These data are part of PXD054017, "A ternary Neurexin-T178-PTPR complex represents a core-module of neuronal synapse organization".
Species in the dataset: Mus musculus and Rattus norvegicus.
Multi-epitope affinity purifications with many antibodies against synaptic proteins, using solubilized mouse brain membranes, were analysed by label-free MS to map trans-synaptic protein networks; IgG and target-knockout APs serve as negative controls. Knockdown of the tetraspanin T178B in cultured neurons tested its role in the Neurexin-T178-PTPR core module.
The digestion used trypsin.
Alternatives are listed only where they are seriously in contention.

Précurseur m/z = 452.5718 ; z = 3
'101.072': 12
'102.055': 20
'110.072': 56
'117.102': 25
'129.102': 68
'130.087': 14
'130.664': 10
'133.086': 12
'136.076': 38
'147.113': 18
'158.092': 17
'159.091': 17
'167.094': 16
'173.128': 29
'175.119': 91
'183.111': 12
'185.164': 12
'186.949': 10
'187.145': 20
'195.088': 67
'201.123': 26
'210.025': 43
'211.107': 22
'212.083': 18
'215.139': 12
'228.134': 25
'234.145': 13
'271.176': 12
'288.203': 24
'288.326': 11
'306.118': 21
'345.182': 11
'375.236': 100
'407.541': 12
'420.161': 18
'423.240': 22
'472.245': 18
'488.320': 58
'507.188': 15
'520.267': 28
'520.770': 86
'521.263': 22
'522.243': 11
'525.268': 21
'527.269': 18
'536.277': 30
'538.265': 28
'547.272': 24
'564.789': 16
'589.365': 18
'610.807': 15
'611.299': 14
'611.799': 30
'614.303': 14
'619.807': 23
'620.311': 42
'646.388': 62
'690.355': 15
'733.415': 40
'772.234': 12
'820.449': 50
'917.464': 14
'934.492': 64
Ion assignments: y1 +R = 175.119, y2 +I = 288.203, y3 +S = 375.236, y4 +L = 488.320, y5 +T = 589.365, y6 +G = 646.388, y7 +S = 733.415, y8 +S = 820.449, y9 +N = 934.492, y10++ +H = 536.277, y11++ +G = 564.789, b2 +VQ = 228.134, y1-NH3 = 158.092, y2-NH3 = 271.176, y9-NH3 = 917.464, y10-H2O++ = 527.269, y12-H2O++ = 619.807, y12-NH3++ = 620.311, b2-NH3 = 211.107, int GH-CO = 167.094, int LS-CO = 173.128, int LS-H2O = 183.111, int TL-CO = 187.145, int GH = 195.088, int LS = 201.123, int TL = 215.139, imm Q = 101.072, imm H = 110.072
Peptide call: VQGHNSSGTLSIR, near certain
PTMs: none; Chemical formula: C55H94N20O20; Mass error: -1.3 ppm; Intensity explained: 56%; Bonds covered: 11 of 12; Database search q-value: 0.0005; Measured neutral mass: 1354.694 Da